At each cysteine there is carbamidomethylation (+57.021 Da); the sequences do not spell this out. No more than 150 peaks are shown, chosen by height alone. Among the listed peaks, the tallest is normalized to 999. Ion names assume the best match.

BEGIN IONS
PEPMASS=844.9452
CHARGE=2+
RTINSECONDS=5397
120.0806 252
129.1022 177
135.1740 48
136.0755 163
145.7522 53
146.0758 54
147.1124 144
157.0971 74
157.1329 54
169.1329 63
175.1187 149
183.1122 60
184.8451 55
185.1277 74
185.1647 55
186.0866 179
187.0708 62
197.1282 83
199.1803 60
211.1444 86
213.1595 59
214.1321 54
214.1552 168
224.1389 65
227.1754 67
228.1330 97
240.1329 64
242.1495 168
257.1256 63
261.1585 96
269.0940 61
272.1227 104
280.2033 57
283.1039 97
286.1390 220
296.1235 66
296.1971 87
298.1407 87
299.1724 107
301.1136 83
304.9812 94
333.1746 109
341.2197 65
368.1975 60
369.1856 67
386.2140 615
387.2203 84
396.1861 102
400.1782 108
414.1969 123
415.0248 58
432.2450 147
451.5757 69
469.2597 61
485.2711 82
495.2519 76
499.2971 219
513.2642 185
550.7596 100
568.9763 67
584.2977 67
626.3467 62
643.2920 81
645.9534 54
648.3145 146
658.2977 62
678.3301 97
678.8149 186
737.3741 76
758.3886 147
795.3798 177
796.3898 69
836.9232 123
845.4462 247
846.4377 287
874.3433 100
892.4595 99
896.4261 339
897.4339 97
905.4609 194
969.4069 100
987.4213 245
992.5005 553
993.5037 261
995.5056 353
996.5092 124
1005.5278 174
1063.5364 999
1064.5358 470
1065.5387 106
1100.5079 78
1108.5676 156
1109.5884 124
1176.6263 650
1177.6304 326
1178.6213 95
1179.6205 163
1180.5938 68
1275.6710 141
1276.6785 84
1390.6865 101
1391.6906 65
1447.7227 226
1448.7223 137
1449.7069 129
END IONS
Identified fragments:
y1 175.1187
y3 386.2140
y4 499.2971
y6 758.3886
y7 905.4609
y8 992.5005
y9 1063.5364
y10 1176.6263
y11 1275.6710
y12 1390.6865
y13 1447.7227
b3 242.1495
b4 299.1724
b5 414.1969
b6 513.2642
b7 626.3467
y3-NH3 369.1856
b3-H2O 224.1389
b5-H2O 396.1861
b6-H2O 495.2519
a3 214.1552
a6 485.2711
internal-AI-CO 157.1329
internal-AI 185.1277
internal-VI-CO 185.1647
internal-LP 211.1444
internal-VI 213.1595
internal-GDV 272.1227
internal-IGD 286.1390
F immonium 120.0806
y3 13C 387.2203
y8 13C 993.5037
y9 13C 1064.5358
y9 13C2 1065.5387
y10 13C 1177.6304
y11 13C 1276.6785
y12 13C 1391.6906
y13 13C 1448.7223
Possible identities:
* GAIGDVIASFCVLPNR: 99%
Modified residues: only the fixed ones; Monoisotopic mass: 1687.8716 Da; Precursor mass error: +2.5 ppm; Bonds covered: 11 of 15; Precursor neutral mass: 1687.876 Da; Order not fixed by the main ion series: G1-I3, C11-V12, P14-N15

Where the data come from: Digestion enzyme: trypsin. Fragmentation was carried out by HCD, with Q Exactive HF-X as the instrument.